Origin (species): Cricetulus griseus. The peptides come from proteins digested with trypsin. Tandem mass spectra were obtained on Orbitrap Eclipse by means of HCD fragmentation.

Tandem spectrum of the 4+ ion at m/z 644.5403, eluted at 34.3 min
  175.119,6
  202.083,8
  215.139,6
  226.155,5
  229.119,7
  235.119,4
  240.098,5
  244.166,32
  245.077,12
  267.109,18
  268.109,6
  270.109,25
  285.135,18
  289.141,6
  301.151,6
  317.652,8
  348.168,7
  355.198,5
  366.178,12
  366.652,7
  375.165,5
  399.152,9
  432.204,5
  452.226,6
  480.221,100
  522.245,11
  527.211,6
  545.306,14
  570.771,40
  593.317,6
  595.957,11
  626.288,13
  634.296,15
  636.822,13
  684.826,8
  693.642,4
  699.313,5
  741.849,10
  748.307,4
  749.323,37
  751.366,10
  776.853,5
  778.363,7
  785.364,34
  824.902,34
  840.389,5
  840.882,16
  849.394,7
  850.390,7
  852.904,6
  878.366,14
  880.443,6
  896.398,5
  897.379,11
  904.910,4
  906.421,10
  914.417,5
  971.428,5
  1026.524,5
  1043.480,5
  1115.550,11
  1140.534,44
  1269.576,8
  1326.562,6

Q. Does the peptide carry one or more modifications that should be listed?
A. None.

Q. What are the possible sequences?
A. HEVNPGDEQSNVEPHQEFEEPK
Est. probability: 0.99

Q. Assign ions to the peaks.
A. 202.08 is SN internal, 226.16 is y2-18, 229.12 is EV internal, 235.12 is PH internal, 244.17 is y2, 245.08 is DE internal, 267.11 is b2, 270.11 is PGD internal, 289.14 is b5^2, 301.15 is SNV internal, 317.65 is b6^2, 348.17 is b3-18, 355.20 is y3-18, 366.18 is b3, 366.65 is b7-17^2, 375.17 is b7^2, 399.15 is PGDE internal, 452.23 is a4, 480.22 is b4, 522.25 is y8^2, 527.21 is PGDEQ internal, 570.77 is y9^2, 626.29 is y10-18^2, 634.30 is b6, 684.83 is y11^2, 699.31 is y18^3, 741.85 is y12^2, 749.32 is b7, 776.85 is y13-17^2, 778.36 is y6, 785.36 is y13^2, 840.39 is y14-18^2, 840.88 is y14-17^2, 849.39 is y14^2, 878.37 is b8, 904.91 is y15-18^2, 906.42 is y7, 971.43 is y16^2, 1043.48 is y8, 1140.53 is y9, 1269.58 is y10

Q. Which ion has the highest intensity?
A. m/z 480.221 represents b4, namely the first 4 residues (HEVN), charge 1+.